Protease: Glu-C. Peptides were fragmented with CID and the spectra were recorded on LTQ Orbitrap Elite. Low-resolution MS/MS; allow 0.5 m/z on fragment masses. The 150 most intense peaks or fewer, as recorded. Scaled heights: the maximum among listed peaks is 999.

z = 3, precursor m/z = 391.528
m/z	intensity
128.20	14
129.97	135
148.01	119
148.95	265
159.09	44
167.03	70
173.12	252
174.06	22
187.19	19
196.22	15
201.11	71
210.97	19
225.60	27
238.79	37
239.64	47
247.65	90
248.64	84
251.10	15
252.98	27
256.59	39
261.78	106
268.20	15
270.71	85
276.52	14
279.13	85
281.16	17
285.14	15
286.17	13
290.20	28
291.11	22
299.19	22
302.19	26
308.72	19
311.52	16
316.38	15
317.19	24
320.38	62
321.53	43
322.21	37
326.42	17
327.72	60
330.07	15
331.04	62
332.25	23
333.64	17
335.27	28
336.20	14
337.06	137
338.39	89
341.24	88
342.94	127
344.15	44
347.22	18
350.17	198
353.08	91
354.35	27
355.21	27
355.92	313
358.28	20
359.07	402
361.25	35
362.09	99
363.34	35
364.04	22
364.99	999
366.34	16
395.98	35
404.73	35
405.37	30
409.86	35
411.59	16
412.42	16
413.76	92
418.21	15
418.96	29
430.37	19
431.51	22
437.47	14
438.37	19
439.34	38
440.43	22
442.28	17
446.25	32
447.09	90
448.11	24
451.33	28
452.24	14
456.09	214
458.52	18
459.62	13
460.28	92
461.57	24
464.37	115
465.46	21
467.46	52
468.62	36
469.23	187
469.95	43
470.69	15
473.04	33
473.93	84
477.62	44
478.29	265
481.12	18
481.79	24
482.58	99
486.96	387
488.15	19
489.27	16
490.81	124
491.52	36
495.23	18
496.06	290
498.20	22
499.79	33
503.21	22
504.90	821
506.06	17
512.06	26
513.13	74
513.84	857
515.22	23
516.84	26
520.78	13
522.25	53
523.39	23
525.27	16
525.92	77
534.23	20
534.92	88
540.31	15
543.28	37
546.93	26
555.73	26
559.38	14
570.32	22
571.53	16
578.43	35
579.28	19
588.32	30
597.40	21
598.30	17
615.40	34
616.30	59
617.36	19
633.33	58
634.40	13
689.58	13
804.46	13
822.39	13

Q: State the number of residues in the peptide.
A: The peptide is 10 residues long.

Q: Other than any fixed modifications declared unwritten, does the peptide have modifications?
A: Modifications to report: none.

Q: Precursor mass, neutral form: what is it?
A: Neutral mass = 3 × (m/z − 1.00728) = 1171.562 Da.

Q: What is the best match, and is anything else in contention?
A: SIHTTGKWNE, 0.99

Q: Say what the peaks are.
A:
| m/z | ion |
|---|---|
| 148.01 | y1+ |
| 633.33 | y5+ |
| 486.96 | y8++ |
| 201.11 | b2+ |
| 439.34 | b4+ |
| 270.71 | b5++ |
| 597.40 | b6+ |
| 129.97 | y1-H2O+ |
| 173.12 | a2+ |
| 159.09 | immonium W |
| 634.40 | y5+ isotope |